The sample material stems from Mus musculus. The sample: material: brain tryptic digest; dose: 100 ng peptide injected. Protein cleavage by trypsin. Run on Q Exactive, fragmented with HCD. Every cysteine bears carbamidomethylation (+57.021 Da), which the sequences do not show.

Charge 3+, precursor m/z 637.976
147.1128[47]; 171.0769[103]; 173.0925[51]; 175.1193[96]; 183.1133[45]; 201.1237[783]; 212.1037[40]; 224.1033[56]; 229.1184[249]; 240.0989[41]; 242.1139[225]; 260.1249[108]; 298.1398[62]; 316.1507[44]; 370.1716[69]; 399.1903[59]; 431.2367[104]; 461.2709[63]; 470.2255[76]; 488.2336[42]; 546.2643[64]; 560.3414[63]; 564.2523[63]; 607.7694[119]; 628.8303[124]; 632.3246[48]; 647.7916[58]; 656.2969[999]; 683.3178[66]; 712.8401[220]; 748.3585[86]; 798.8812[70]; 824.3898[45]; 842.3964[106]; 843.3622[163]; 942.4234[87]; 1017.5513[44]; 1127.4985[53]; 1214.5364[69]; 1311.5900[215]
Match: DLSTALPSGQVCHDQQR
Certainty: 0.99
Other candidates: none close
Modified residues: only the fixed ones
Chemical formula: C77H126N26O29S
Explained intensity: 83%
Bond coverage: 12 of 16
Protein: NCK-interacting protein with SH3 domain (Nckipsd, Q9ESJ4)
Taxon: Mus musculus
Observed mass: 1910.906 Da
Peak labels:
173.0925 internal TA
175.1193 y1
201.1237 a2
224.1033 internal PSG-H2O
229.1184 b2
242.1139 internal PSG
260.1249 internal STA
298.1398 b3-H2O
316.1507 b3
370.1716 internal PSGQ
399.1903 b4-H2O
431.2367 y3
470.2255 b5-H2O
488.2336 b5
546.2643 y4
564.2523 y9++
607.7694 y10++
656.2969 y11++
683.3178 y5
712.8401 y12++
748.3585 y13++
798.8812 y14++
842.3964 y15++
942.4234 y7
1127.4985 y9
1214.5364 y10
1311.5900 y11